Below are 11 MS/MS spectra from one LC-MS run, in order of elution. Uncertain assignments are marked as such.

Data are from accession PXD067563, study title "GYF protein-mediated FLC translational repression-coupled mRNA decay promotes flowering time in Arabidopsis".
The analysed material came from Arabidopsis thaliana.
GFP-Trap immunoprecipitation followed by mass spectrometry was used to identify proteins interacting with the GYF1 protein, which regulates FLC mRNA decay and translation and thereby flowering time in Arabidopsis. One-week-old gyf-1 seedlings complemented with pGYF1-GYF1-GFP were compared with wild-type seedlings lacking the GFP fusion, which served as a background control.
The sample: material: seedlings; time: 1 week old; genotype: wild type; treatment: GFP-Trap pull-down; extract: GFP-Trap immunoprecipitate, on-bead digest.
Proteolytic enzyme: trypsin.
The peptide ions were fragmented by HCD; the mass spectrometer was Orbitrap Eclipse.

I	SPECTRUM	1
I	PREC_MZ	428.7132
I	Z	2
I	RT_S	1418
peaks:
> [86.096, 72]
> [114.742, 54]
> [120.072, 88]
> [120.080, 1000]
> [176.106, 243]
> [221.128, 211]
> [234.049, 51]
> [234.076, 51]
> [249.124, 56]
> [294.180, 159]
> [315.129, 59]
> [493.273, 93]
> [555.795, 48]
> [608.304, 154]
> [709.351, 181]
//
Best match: FTDAQFK - secure
PTMs: none | Intensity explained: 76% | Bond coverage: 4 of 6 | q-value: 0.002 | Observed mass: 855.412 Da | Order not shown by the fragments: A4-Q5, F6-K7
Ion assignments:
120.08: immonium F
221.13: a2
709.35: y6
294.18: y2
608.30: y5
493.27: y4
315.13: int DAQ
249.12: b2

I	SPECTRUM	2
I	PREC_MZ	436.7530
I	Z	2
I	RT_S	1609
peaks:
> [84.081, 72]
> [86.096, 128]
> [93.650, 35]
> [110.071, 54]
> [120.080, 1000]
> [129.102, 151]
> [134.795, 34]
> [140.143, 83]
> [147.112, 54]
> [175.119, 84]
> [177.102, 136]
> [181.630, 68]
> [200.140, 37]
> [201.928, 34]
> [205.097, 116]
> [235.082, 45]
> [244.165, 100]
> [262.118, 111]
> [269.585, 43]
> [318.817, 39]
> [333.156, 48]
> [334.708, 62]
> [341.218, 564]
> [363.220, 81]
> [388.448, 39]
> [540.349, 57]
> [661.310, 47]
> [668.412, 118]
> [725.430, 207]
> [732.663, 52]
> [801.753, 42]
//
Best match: FGGAAKPPK - secure
PTMs: none | Intensity explained: 78% | Bond coverage: 7 of 8 | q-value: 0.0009 | Observed mass: 871.491 Da | Order not shown by the fragments: A5-K6
Ion assignments:
120.08: immonium F
341.22: y3
725.43: y8
129.10: y1-H2O
177.10: a2
668.41: y7
205.10: b2
262.12: b3
244.17: y2
363.22: y8 2+
84.08: immonium K-NH3
334.71: y7 2+
540.35: y5
147.11: y1
333.16: b4
200.14: int AK

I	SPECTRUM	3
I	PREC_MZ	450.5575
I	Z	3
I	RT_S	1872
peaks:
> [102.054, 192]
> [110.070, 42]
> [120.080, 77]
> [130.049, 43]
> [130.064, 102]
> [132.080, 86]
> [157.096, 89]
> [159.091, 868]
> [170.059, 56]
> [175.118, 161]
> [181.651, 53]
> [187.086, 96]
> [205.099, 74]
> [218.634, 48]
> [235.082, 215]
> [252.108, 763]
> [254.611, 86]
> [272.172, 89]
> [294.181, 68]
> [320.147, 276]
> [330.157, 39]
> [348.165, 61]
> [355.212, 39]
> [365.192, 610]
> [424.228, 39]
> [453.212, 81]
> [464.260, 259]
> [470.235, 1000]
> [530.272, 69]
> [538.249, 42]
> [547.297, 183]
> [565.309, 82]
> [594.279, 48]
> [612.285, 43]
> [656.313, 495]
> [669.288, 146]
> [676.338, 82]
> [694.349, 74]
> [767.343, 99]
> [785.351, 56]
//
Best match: NHIVTEWDT(-18.01)PR - favoured / NHIVTEWD(-18.01)TPR - outside chance
The fragments leave the site open.
Observed mass: 1348.651 Da
Ion assignments, taking the likeliest candidate:
470.24: y4
159.09: immonium W
252.11: b2
365.19: b3
656.31: y5
320.15: y5-NH3 2+
464.26: b4
235.08: b2-NH3
102.05: immonium E
547.30: b5-H2O
175.12: y1
767.34: y6-H2O
272.17: y2
676.34: b6-H2O
565.31: b5
453.21: y4-NH3
694.35: b6
348.17: b3-NH3
785.35: y6
110.07: immonium H
355.21: y3

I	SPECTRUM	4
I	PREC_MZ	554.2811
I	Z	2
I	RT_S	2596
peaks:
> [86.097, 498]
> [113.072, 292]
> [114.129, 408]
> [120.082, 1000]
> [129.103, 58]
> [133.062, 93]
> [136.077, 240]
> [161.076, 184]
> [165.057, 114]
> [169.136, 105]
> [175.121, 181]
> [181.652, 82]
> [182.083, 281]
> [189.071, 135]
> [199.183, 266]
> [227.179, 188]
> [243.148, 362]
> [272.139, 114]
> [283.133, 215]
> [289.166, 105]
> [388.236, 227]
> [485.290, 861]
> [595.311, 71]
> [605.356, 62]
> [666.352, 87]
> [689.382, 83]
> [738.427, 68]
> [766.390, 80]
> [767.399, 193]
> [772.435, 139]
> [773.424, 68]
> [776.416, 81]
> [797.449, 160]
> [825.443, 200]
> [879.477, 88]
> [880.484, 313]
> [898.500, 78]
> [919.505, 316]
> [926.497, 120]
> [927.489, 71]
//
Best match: GMFVK(+42.05)GYTY - probable
PTMs: trimethylation on K5 | Intensity explained: 38% | Bond coverage: 5 of 8 | Observed mass: 1106.548 Da | Order not shown by the fragments: G1-M2, V4-K5, G6-Y7
Ion assignments:
120.08: immonium F
919.51: y7
182.08: y1
136.08: immonium Y
283.13: y2
825.44: b7
161.08: a2
797.45: a7
772.44: y6
189.07: b2
926.50: b8
898.50: a8
605.36: b5

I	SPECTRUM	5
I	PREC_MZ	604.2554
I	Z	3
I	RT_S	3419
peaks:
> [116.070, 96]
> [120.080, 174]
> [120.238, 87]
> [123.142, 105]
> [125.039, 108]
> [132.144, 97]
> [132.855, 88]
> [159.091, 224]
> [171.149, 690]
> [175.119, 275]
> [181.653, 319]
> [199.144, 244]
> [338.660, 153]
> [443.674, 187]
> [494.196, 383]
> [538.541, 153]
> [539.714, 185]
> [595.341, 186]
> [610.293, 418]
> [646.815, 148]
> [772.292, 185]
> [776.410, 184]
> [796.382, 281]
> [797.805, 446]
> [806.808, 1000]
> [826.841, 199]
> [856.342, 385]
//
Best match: VVAWYDNEWGYSQR with a calcium ion in place of two protons (+37.947 Da) (unlocalised) - uncertain
Observed mass: 1809.744 Da
Ion assignments:
806.81: y12 2+
171.15: a2
797.81: y12-H2O 2+
610.29: y5
856.34: y13 2+
175.12: y1
199.14: b2
159.09: immonium W
772.29: b6

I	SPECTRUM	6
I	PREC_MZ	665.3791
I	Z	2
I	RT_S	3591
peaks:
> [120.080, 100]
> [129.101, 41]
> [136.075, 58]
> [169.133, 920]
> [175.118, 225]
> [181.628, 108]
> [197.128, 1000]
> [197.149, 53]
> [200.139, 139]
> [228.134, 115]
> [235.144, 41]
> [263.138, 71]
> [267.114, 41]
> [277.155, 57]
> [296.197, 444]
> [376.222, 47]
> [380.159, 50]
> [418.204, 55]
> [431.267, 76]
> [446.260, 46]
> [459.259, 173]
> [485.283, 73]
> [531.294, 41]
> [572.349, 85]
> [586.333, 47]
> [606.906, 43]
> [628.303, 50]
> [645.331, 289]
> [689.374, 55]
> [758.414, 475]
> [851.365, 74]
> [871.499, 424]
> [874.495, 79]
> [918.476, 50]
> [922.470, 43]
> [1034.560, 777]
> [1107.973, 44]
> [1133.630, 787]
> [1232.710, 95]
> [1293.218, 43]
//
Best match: PVVYLINLNER - secure
PTMs: none | Intensity explained: 87% | Bond coverage: 9 of 10 | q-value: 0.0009 | Observed mass: 1328.744 Da | Order not shown by the fragments: N9-E10
Ion assignments:
197.13: b2
169.13: a2
1133.63: y9
1034.56: y8
758.41: y6
296.20: b3
871.50: y7
645.33: y5
175.12: y1
459.26: b4
200.14: int IN-CO
228.13: int IN
1232.71: y10
572.35: b5
431.27: a4
263.14: int VY
136.08: immonium Y
277.16: int YL
418.20: y3
628.30: y5-NH3
376.22: int VYL
235.14: int VY-CO
531.29: y4

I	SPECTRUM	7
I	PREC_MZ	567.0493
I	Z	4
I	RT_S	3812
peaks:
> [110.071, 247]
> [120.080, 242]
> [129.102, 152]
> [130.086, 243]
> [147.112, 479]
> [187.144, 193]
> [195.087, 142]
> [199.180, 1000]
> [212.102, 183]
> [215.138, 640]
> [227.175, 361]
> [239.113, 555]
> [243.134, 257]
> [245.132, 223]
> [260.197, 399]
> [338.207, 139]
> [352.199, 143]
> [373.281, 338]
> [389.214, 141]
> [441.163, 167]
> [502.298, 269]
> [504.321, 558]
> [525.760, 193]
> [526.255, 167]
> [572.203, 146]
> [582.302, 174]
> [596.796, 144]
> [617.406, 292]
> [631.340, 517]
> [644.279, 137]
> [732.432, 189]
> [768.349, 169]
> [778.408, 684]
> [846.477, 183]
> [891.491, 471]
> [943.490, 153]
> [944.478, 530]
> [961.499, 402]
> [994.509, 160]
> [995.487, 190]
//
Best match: IITHPNFNGNT(-18.01)LDNDIMLIK - favoured / IIT(-18.01)HPNFNGNTLDNDIMLIK - outside chance
The fragments leave the site open.
Observed mass: 2264.168 Da
Ion assignments, taking the likeliest candidate:
199.18: a2
215.14: int IT
504.32: y4
239.11: int TH
944.48: y8-NH3
147.11: y1
961.50: y8
260.20: y2
227.18: b2
373.28: y3
617.41: y5
110.07: immonium H
130.09: y1-NH3
120.08: immonium F
245.13: int IM
187.14: y3 2+
732.43: y6
212.10: int PN
846.48: y7
994.51: b9
943.49: y8-H2O
129.10: y1-H2O
352.20: int ITH
644.28: int PNFNGN

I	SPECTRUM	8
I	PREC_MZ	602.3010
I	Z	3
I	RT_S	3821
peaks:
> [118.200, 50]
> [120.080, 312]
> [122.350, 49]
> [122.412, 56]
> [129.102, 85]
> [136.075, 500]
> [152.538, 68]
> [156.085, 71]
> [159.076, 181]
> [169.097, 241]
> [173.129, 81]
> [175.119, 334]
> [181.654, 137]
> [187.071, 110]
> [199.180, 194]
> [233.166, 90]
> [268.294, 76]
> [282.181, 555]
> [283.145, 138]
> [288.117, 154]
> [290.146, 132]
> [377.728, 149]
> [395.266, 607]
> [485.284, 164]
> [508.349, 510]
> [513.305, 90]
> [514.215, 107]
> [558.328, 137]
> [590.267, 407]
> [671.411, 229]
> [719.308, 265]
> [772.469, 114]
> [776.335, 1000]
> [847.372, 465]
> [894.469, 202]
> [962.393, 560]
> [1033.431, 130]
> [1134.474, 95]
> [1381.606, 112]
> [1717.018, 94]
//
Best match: PAILLYTADAGENWDR - secure
PTMs: none | Intensity explained: 73% | Bond coverage: 13 of 15 | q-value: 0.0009 | Observed mass: 1803.881 Da | Order not shown by the fragments: P1-A2, N13-W14
Ion assignments:
776.34: y6
395.27: b4
962.39: y8
282.18: b3
508.35: b5
136.08: immonium Y
847.37: y7
590.27: y4
175.12: y1
719.31: y5
169.10: b2
671.41: b6
159.08: int AD-CO
288.12: int TAD
290.15: y2
1033.43: y9
772.47: b7
187.07: int AD
1134.47: y10

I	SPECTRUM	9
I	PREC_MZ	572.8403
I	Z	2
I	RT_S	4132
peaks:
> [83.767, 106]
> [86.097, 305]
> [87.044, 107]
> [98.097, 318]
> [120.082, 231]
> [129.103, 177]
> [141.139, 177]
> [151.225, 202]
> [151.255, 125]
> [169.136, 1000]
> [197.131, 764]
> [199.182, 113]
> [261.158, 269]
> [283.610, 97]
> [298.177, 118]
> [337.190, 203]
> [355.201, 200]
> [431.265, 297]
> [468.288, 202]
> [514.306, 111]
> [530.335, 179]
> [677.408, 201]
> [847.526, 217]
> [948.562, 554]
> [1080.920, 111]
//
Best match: (+26.02)-VATGLFVGLNK - probable
PTMs: an acetaldehyde adduct on the N-terminus | Intensity explained: 79% | Bond coverage: 7 of 10 | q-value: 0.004 | Observed mass: 1143.666 Da | Order not shown by the fragments: V1-A2, G8-L9, N10-K11
Ion assignments:
169.14: a2
197.13: b2
948.56: y9
98.10: a1
86.10: immonium L/I
431.27: y4
261.16: y2
120.08: immonium F
337.19: b4-H2O
468.29: b5
677.41: y6
355.20: b4
530.34: y5
129.10: y1-H2O
298.18: b3

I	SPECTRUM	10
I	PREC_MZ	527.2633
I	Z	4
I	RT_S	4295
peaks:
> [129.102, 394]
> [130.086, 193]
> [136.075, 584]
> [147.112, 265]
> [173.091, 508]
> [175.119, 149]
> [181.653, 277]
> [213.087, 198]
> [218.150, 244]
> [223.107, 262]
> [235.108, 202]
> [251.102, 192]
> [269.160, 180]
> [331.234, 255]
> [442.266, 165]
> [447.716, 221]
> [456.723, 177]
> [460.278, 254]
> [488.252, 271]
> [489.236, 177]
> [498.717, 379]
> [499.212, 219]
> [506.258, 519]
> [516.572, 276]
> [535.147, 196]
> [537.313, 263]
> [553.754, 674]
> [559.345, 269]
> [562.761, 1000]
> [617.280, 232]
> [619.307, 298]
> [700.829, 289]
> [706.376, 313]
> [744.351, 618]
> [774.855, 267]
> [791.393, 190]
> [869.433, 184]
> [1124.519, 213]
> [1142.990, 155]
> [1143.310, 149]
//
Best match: KFETLSYLPDLSDVELAK + a calcium ion in place of two protons (+37.947 Da) (site open) - probable
Observed mass: 2105.024 Da
Ion assignments:
562.76: y10 2+
553.75: y10-H2O 2+
744.35: y13 2+
136.08: immonium Y
506.26: b4
129.10: y1-H2O
706.38: b6
619.31: y11 2+
700.83: y12 2+
488.25: b4-H2O
559.35: y5
147.11: y1
223.11: int SY-CO
331.23: y3
460.28: y4
218.15: y2
447.72: y8-H2O 2+
1124.52: y10
213.09: int PD
130.09: y1-NH3
251.10: int SY
869.43: b7
489.24: b4-NH3
456.72: y8 2+
442.27: y4-H2O

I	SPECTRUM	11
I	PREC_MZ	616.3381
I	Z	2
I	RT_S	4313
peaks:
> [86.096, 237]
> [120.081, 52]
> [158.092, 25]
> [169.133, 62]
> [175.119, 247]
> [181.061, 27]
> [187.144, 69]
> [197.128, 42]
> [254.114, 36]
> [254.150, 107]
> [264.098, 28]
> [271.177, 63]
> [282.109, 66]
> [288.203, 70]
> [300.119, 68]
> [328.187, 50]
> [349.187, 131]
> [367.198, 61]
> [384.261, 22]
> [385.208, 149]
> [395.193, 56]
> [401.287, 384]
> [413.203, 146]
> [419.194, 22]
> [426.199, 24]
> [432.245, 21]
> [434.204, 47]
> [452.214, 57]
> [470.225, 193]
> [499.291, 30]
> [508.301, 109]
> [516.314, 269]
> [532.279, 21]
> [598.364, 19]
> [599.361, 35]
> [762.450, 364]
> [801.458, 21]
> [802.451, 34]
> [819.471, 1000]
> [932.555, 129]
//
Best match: EST(-18.01)LGFVDLLR - uncertain / ES(-18.01)TLGFVDLLR - outside chance / E(-18.01)STLGFVDLLR - outside chance
The fragments leave the site open.
Observed mass: 1230.662 Da
Ion assignments, taking the likeliest candidate:
819.47: y7
401.29: y3
762.45: y6
516.31: y4
175.12: y1
86.10: immonium L/I
470.23: b5
385.21: a4
413.20: b4
932.56: y8
508.30: y9 2+
254.15: int T(-18.01)LG
288.20: y2
300.12: b3
282.11: b3-H2O
271.18: y2-NH3
169.13: int T(-18.01)L-CO
452.21: b5-H2O
395.19: b4-H2O
120.08: immonium F
328.19: int VDL
197.13: int T(-18.01)L
802.45: y7-NH3
499.29: y4-NH3
158.09: y1-NH3
419.19: int GFVD
384.26: y3-NH3
801.46: y7-H2O